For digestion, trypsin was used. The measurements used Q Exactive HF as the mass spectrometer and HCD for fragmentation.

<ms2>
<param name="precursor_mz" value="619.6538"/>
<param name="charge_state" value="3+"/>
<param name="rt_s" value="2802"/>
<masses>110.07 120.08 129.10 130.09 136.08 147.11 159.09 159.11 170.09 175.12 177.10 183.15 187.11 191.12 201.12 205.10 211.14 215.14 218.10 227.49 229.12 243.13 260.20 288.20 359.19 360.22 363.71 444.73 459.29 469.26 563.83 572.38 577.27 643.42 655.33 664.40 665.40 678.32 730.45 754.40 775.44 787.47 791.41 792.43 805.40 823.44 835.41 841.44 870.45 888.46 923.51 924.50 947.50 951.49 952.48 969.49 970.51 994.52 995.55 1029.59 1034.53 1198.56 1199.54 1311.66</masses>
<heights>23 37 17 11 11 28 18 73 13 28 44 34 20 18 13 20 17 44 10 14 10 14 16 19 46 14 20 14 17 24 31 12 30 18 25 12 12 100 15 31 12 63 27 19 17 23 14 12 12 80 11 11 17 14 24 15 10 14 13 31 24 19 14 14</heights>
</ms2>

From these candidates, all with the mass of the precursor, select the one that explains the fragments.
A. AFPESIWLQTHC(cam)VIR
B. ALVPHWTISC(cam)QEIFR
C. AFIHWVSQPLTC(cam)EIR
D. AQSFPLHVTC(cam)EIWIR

C; AFIHWVSQPLTC(cam)EIR. Tally of matched b and y ions: 2 for A, 1 for B, 12 for C and 2 for D.

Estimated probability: 99%
Peak assignments: Imm-H = 110.07 | Imm-F = 120.08 | Imm-W = 159.09 | y1 = 175.12 | a2 = 191.12 | y2 = 288.20 | y7^2+ = 444.73 | b4 = 469.26 | y4 = 577.27 | b5 = 655.33 | y5 = 678.32 | b6 = 754.40 | y6 = 791.41 | b7 = 841.44 | y7-H2O = 870.45 | y7 = 888.46 | b8-H2O = 951.49 | b8-NH3 = 952.48 | b8 = 969.49
Likely also present: GFSC(cam)GSAIVGGVK (2+), giving y1 = 147.11 | b2 = 205.10 | y4 = 360.22 | y5 = 459.29 | y6 = 572.38 | y7 = 643.42 | y9 = 787.47 | y10 = 947.50 | y11 = 1034.53